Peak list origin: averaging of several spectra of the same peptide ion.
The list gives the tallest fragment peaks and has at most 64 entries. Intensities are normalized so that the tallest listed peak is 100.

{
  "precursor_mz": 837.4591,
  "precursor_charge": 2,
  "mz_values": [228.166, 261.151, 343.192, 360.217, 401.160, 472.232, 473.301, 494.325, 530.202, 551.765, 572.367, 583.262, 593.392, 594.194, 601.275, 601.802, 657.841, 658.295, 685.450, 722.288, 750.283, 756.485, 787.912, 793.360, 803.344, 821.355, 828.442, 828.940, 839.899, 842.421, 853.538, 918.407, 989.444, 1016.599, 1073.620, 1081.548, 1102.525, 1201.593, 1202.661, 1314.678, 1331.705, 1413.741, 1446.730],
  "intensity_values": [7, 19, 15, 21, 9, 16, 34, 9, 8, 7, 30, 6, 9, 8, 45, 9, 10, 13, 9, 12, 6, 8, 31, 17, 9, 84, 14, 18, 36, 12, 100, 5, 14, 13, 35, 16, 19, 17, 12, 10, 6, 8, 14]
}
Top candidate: VKDEEGYPAIVLVNK
Chance of being right: 0.99
Other possibilities: none in contention
Modified residues: none
Elemental formula: C76H124N18O24
Calculated mass: 1672.9036 Da
Cleavages seen: 13 of 14
Order not shown by the fragments: N14-K15
Peak annotations: 261.151 (y2), 360.217 (y3), 473.301 (y4), 572.367 (y5), 685.450 (y6), 756.485 (y7), 853.538 (y8), 1016.599 (y9), 1073.620 (y10), 1202.661 (y11), 1331.705 (y12), 1446.730 (y13), 787.912 (y14++), 228.166 (b2), 343.192 (b3), 472.232 (b4), 601.275 (b5), 658.295 (b6), 821.355 (b7), 918.407 (b8), 989.444 (b9), 1102.525 (b10), 551.765 (b10++), 1201.593 (b11), 1314.678 (b12), 657.841 (b12++), 1413.741 (b13), 583.262 (b5-H2O), 803.344 (b7-H2O), 793.360 (a7), 828.442 (prec-H2O++), 828.940 (prec-NH3++), 494.325 (internal PAIVL), 593.392 (internal PAIVLV)

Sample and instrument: Taxon: Zea mays. MS2 fragmentation method: CID.